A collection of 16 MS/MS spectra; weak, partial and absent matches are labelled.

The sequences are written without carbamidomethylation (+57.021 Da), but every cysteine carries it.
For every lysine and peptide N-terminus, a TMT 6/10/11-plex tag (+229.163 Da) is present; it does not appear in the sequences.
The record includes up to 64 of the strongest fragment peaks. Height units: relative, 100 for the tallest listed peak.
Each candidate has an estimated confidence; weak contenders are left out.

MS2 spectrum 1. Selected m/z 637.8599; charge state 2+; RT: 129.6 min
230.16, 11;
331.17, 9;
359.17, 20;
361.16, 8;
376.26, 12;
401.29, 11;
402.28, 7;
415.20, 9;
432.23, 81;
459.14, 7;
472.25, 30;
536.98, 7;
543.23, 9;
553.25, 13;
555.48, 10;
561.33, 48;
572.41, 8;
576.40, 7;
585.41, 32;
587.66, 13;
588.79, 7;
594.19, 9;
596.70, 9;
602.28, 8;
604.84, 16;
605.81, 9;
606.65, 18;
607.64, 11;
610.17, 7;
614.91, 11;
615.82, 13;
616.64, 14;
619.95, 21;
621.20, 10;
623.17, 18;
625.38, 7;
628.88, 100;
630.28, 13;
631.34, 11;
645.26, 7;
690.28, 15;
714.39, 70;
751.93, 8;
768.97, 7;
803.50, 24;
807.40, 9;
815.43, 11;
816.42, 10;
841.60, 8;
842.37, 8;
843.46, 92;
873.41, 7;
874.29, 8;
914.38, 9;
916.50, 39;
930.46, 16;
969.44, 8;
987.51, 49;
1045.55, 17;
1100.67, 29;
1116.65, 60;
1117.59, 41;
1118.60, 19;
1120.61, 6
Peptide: ELLEESGLR - firm, 99%
Species: Rattus norvegicus
Matched peaks: a1 (331.17); b1 (359.17); y4-NH3 (415.20); y4 (432.23); b2 (472.25); y5-H2O (543.23); y5 (561.33); b3 (585.41); precursor-H2O 2+ (628.88); y6 (690.28); b4 (714.39); y7 (803.50); a5 (815.43); b5 (843.46); y8 (916.50); b6 (930.46); b7-H2O (969.44); b7 (987.51); b8 (1100.67)

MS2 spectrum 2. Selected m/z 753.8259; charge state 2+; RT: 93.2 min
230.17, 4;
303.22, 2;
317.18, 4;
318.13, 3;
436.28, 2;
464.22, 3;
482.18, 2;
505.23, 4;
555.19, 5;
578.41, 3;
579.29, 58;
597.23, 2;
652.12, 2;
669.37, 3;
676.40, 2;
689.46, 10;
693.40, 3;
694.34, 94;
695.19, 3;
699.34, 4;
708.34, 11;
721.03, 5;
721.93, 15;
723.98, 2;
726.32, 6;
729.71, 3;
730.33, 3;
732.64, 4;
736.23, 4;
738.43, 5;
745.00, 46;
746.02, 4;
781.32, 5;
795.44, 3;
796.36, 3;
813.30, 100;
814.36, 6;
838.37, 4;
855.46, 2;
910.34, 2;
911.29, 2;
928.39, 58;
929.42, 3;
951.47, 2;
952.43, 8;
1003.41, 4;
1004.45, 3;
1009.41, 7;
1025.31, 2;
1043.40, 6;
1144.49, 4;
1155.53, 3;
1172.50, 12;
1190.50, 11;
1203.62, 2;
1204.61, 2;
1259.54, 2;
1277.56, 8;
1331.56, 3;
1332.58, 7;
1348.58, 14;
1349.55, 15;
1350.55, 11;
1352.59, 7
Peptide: SFDDSGNGYCR - firm, 99%
Species: Rattus norvegicus
Matched peaks: a2 (436.28); b2 (464.22); y4 (555.19); b3 (579.29); y5 (669.37); b4-H2O (676.40); b4 (694.34); b4 isotope (695.19); y6-H2O (708.34); y6 (726.32); precursor-H2O 2+ (745.00); b5 (781.32); y7-NH3 (796.36); y7 (813.30); y7 isotope (814.36); b6 (838.37); y8-H2O (910.34); y8 (928.39); y8 isotope (929.42); b7 (952.43); b8 (1009.41); y9-H2O (1025.31); y9 (1043.40); a9 (1144.49); b9-NH3 (1155.53); b9 (1172.50); y10 (1190.50); b10 (1332.58)

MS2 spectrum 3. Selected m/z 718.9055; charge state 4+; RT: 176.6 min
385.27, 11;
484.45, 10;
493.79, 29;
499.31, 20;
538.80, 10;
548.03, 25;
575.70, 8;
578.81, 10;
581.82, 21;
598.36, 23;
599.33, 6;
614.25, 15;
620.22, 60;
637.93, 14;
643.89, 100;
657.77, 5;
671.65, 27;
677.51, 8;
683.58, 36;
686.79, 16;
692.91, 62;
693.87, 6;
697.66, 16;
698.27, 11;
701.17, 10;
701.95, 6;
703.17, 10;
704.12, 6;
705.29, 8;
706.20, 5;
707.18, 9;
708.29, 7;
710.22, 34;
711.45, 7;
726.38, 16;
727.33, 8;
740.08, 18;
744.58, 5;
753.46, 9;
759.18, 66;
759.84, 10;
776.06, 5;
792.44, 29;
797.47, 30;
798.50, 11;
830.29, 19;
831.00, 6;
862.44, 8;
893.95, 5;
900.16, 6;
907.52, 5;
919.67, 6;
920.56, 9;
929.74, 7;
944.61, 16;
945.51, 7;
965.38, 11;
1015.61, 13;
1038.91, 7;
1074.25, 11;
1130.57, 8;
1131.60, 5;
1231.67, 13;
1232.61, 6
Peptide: TIELLKGQHYTDAFAQVNPLR - firm, 99%
Matched peaks: y3 (385.27); y4 (499.31); b6 2+ (578.81); b11 3+ (581.82); y5 (598.36); y5 isotope (599.33); b12 3+ (620.22); b13 3+ (643.89); b8 2+ (671.65); b14 3+ (692.91); y12 2+ (698.27); y6 (726.38); y6 isotope (727.33); b9 2+ (740.08); b16 3+ (759.18); b17 3+ (792.44); y7 (797.47); y7 isotope (798.50); y14 2+ or b18 3+ (830.29); b12-H2O 2+ (920.56); b12 2+ (929.74); y8 (944.61); y8 isotope (945.51); b13 2+ (965.38); y9 (1015.61); b15 2+ (1074.25); y10 (1130.57); y10 isotope (1131.60); y11 (1231.67); y11 isotope (1232.61)

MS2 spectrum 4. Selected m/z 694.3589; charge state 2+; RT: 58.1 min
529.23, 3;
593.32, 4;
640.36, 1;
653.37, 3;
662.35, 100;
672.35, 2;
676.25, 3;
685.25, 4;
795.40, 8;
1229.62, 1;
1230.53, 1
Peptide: TM[+15.9949]DSSTGSK - good, 90%
Matched peaks: y8 2+ (529.23); b3 (593.32); b4-H2O (662.35); precursor-H2O 2+ (685.25); y6 (795.40)

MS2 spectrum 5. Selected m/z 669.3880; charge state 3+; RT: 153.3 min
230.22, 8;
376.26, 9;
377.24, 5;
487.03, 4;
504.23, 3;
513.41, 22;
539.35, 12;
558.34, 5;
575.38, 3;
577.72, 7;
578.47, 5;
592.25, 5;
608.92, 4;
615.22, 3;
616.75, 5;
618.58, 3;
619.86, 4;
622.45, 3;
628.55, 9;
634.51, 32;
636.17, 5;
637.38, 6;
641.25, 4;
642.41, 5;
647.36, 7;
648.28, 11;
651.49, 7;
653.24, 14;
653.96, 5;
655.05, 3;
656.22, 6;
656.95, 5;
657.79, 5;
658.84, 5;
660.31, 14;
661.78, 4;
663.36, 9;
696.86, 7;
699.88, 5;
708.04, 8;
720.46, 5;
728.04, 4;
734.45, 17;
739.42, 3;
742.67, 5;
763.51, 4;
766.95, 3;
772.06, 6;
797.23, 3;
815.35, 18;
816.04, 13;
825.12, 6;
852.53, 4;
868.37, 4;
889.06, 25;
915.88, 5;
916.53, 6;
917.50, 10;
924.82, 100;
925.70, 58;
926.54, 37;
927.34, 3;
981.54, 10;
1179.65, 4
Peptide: FSQFLEKEYK - firm, 99%
Species: Rattus norvegicus
Matched peaks: y1 (376.26); y4 2+ (513.41); y2 (539.35); b3-NH3 (575.38); b3 (592.25); y6 2+ (634.51); precursor-H2O 3+ (663.36); y7 2+ (708.04); b8 2+ (734.45); b4 (739.42); y8 2+ (772.06); y9 2+ (815.35); b5 (852.53); b6 (981.54)

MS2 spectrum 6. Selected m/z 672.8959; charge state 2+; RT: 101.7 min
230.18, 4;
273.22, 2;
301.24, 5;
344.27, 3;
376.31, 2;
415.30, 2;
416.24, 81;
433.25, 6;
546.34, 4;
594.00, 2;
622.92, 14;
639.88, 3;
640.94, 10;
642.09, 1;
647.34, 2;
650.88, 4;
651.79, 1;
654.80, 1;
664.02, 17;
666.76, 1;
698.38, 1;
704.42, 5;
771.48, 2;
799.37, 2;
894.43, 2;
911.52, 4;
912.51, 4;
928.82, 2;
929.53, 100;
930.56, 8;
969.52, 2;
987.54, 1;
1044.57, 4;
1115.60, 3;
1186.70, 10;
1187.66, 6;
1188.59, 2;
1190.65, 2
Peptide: ADPQGTLGK - firm, 99%
Species: Rattus norvegicus
Matched peaks: a1 (273.22); b1 (301.24); y1 (376.31); y2-H2O (415.30); b2 (416.24); y2 (433.25); y3 (546.34); y4 (647.34); precursor-H2O 2+ (664.02); b5 (698.38); y5 (704.42); b6 (799.37); b7-H2O (894.43); y7-H2O (911.52); y7 (929.53); y7 isotope (930.56); b8 (969.52); y8 (1044.57)

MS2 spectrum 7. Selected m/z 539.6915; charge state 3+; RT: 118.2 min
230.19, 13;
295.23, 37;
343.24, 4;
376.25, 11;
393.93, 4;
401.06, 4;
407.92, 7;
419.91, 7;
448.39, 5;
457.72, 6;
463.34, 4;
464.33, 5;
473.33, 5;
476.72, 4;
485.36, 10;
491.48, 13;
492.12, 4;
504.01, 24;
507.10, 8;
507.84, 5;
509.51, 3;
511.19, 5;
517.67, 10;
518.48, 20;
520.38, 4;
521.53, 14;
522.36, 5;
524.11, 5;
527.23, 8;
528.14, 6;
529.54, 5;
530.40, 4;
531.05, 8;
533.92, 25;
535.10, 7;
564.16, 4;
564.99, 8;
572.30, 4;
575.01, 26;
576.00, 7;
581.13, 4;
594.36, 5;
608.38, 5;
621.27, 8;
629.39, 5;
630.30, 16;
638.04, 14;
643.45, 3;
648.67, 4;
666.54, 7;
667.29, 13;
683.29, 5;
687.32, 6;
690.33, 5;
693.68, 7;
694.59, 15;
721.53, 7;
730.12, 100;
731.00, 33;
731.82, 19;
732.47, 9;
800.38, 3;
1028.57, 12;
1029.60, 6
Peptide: INKLNSIK - good, 90%
Species: Rattus norvegicus
Matched peaks: b1 (343.24); y1 (376.25); b4 2+ (464.33); b5 2+ (521.53); precursor-H2O 3+ (533.92); b6 2+ (564.99); y6 2+ (581.13); y7 2+ (638.04); y4 (690.33)

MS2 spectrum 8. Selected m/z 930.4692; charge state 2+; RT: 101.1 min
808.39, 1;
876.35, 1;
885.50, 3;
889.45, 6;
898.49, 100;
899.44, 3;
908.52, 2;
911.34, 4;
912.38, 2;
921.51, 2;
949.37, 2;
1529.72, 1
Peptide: TTYGTSAPSM[+15.9949]TSAALR - tentative, 60%
Matched peaks: b7 (911.34); b7 isotope (912.38)

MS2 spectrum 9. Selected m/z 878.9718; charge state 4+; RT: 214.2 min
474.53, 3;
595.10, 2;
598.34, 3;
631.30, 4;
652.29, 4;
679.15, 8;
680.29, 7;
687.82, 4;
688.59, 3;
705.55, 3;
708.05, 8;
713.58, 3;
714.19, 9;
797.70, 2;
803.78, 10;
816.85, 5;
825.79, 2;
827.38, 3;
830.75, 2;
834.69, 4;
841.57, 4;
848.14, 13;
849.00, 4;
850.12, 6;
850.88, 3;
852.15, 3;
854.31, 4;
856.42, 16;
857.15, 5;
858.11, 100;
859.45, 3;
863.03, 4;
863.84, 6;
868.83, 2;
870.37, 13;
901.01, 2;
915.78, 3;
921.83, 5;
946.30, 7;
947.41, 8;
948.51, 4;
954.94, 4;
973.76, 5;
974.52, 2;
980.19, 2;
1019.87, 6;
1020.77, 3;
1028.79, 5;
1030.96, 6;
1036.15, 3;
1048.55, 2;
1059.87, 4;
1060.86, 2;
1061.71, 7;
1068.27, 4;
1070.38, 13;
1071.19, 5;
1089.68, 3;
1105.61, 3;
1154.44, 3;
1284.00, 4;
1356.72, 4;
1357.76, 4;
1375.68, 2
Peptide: RPIHLSFDVDGLDPVFTPATGTPVVGGLSYR - good, 90%
Species: Rattus norvegicus
Matched peaks: y6 (652.29); b17 3+ (714.19); b20 3+ (803.78); b13 2+ (848.14); b22 3+ (856.42); y9 (947.41); y9 isotope (948.51); y10 (1048.55); b17 2+ (1070.38); y11 (1105.61); y14-H2O (1356.72)

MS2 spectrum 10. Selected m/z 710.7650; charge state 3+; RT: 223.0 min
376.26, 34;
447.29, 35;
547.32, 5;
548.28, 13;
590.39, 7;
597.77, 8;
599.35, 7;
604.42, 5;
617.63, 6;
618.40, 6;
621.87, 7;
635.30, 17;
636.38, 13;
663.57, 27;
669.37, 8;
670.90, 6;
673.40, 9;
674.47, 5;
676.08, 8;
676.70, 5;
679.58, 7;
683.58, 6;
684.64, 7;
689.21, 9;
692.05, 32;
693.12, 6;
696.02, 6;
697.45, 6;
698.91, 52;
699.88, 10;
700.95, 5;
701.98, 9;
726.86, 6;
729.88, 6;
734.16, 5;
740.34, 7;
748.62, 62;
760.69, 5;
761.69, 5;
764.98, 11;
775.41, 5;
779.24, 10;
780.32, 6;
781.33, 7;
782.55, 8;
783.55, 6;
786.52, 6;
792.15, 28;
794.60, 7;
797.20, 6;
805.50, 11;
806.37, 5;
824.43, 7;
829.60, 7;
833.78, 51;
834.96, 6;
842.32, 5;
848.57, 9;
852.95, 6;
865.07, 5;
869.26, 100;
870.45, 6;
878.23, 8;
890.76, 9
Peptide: GLVAVITGGASGLGLSTAK - firm, 99%
Species: Rattus norvegicus
Matched peaks: y1 (376.26); y2 (447.29); y3 (548.28); y4-NH3 (618.40); y4 (635.30); b13 2+ (663.57); b5 (669.37); b14 2+ (692.05); b15 2+ (748.62); b6 (782.55); b16 2+ (792.15); y6 (805.50); y6 isotope (806.37); b18-H2O 2+ (869.26); b18 2+ (878.23)

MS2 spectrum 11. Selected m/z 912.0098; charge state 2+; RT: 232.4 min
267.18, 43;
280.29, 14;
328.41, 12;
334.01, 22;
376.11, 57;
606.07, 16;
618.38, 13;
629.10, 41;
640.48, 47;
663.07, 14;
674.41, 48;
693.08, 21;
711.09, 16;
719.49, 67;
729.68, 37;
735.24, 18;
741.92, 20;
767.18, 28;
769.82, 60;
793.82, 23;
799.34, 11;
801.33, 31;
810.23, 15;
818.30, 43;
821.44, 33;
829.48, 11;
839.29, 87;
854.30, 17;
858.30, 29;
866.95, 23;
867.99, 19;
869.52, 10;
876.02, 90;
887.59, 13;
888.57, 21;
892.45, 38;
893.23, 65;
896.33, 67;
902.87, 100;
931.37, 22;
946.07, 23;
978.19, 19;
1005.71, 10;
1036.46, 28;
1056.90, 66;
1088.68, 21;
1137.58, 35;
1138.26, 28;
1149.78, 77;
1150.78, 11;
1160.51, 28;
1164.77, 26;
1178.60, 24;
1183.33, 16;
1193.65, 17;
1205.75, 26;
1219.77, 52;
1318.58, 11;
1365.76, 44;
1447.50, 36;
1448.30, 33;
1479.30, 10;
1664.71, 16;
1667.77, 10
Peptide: DLTDAFLAEIEK - firm, 99%
Species: Rattus norvegicus
Matched peaks: y1 (376.11); y3 (618.38); b4 (674.41); y5 (818.30); b6 (892.45); precursor-H2O 2+ (902.87); y6 (931.37); b7 (1005.71); y8 (1149.78); y8 isotope (1150.78); b9 (1205.75); b10 (1318.58); y10 (1365.76); b11 (1447.50)

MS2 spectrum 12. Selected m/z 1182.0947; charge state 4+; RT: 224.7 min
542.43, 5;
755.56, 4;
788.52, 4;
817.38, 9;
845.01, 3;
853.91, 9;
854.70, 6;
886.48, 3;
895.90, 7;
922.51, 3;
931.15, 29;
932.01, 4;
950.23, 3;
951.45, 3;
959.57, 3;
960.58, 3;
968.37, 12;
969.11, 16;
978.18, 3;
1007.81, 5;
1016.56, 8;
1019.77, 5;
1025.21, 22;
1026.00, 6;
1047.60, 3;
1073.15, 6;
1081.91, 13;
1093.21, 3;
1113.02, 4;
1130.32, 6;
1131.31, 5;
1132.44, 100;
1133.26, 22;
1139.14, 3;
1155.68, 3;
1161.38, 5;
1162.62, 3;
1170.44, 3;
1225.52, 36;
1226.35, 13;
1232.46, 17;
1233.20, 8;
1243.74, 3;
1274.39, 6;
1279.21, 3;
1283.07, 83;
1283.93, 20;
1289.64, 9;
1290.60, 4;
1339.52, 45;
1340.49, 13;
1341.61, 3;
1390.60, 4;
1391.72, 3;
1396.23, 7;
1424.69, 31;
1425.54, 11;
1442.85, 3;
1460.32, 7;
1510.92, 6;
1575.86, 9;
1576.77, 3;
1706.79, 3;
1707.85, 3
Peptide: QAIDDDCNQTGQMTAGLLDWPQGTFASQVTLEGDKVK - good, 90%
Species: Rattus norvegicus
Matched peaks: b3 (542.43); y18 3+ (817.38); b13 2+ (853.91); y21 3+ (931.15); b17 2+ (1025.21); b7 (1047.60); b18 2+ (1081.91); y17 2+ (1132.44); b19 2+ (1139.14); b8 (1161.38); y18 2+ (1225.52); b20 2+ (1232.46); y19 2+ (1283.07); b9 (1289.64); b9 isotope (1290.60); y20 2+ (1339.52); b10 (1390.60); b10 isotope (1391.72); y22 2+ (1424.69); b12 or y25 2+ (1575.86); b13 (1706.79); b13 isotope (1707.85)

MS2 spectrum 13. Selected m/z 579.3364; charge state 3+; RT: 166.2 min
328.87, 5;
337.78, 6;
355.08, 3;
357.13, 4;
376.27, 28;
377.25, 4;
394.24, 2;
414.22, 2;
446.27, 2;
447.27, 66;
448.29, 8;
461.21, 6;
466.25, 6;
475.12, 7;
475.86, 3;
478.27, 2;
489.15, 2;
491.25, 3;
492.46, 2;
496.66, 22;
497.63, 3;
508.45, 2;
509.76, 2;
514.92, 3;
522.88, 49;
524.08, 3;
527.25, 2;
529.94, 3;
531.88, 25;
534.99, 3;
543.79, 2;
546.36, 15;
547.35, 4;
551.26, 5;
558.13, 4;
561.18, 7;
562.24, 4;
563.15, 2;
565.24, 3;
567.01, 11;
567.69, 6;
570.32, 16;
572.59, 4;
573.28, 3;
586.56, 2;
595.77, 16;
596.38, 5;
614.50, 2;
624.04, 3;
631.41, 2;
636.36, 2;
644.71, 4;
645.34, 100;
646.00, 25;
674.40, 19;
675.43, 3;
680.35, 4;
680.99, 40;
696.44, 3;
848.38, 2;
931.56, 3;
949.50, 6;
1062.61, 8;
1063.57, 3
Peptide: EVGADFTIQVAK - firm, 99%
Matched peaks: y1 (376.27); y1 isotope (377.25); y2 (447.27); y2 isotope (448.29); b8-H2O 2+ (522.88); b8 2+ (531.88); y3 (546.36); y3 isotope (547.35); y8-H2O 2+ (567.01); b9 2+ (595.77); b10 2+ (645.34); y4 (674.40); y4 isotope (675.43); b11 2+ (680.99); b6 (848.38); b7 (949.50); b8 (1062.61); b8 isotope (1063.57)

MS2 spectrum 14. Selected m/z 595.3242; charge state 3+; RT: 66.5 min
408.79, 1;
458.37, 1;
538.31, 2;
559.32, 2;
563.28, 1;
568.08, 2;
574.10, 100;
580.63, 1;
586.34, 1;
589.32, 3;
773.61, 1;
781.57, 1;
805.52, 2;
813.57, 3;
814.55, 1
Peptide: KGTVATEM[+15.9949]STER - tentative, 60%
Matched peaks: precursor-H2O 3+ (589.32); b11 2+ (805.52)

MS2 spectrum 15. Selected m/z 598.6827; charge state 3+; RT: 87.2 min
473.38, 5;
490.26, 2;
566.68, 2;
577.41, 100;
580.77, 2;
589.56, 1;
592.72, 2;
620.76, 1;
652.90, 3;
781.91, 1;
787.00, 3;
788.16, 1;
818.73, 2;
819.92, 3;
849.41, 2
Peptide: AVVKM[+15.9949]EGDNK - tentative, 60%
Matched peaks: y2-NH3 (473.38); b8 2+ (652.90)

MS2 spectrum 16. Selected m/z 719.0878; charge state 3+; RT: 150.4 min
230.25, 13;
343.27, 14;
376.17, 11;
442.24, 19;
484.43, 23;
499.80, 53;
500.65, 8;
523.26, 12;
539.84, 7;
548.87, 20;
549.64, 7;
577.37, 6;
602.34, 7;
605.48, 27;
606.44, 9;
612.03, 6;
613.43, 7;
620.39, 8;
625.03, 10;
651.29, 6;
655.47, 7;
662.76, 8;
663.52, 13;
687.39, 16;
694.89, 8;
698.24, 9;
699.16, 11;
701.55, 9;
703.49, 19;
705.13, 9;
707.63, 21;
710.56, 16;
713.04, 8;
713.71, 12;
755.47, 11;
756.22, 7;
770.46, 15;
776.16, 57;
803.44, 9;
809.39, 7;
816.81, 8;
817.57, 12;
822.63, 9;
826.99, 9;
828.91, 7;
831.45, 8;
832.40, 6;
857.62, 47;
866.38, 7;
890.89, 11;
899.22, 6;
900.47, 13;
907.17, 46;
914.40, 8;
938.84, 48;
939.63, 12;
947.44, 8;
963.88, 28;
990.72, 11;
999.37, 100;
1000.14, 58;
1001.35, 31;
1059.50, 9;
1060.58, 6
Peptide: LVYPEVEESKFK - firm, 99%
Matched peaks: b1 (343.27); y1 (376.17); b2 (442.24); y4 2+ (484.43); y2 (523.26); y5 2+ (548.87); a3 (577.37); b3 (605.48); b3 isotope (606.44); y6 2+ (613.43); y7 2+ (662.76); y9 2+ (776.16); a5 (803.44); b10 2+ (816.81); b5 (831.45); y10 2+ (857.62); b11 2+ (890.89); y11 2+ (907.17); b7 (1059.50); b7 isotope (1060.58)

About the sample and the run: Taxonomy: Rattus norvegicus. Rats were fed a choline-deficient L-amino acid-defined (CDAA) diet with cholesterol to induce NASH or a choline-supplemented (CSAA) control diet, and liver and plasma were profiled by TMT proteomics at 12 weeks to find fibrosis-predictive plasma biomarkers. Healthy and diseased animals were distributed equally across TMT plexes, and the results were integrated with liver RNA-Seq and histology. Sample conditions: strain: Han Wistar (RjHan:WI); time: 12 weeks on diet; diet: CDAA and CSAA animals mixed in one TMT plex. Proteolysis was carried out with trypsin. Tandem mass spectra were obtained on Orbitrap Fusion Lumos by means of CID fragmentation. Fragments were measured at unit resolution, so match them within 0.5 m/z.